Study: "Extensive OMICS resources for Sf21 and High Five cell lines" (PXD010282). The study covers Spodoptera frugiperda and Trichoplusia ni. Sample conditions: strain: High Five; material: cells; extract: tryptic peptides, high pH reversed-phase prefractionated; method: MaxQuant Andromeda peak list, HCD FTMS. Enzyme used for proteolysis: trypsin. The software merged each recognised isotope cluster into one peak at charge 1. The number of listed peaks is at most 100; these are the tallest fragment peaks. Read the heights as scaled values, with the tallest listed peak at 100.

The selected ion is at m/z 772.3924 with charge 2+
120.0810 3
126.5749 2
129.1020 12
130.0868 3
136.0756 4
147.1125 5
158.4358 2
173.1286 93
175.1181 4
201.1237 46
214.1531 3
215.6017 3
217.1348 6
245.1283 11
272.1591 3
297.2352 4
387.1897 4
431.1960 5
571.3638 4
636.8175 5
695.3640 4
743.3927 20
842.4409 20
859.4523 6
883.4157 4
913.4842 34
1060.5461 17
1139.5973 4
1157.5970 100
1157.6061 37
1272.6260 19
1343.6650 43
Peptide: SIADPFAFEQYKK (prob. 99%)
PTMs: none | Mass error: -1.0 ppm | Explained intensity: 83% | Bonds covered: 8 of 12 | Measured neutral mass: 1542.770 Da | Order not fixed by the main ion series: S1-I2, E9-K12
Assigned peaks: Imm-F 120.0810; y1-H2O 129.1020; y1-NH3 130.0868; Imm-Y 136.0756; y1 147.1125; a2 173.1286; b2 201.1237; int. PF-CO 217.1348; int. PF 245.1283; b3 272.1591; b4 387.1897; int. ADPF 431.1960; y10++ 636.8175; y5 695.3640; y6 842.4409; y7 913.4842; y8 1060.5461; y9-H2O 1139.5973; y9 1157.5970; y10 1272.6260; y11 1343.6650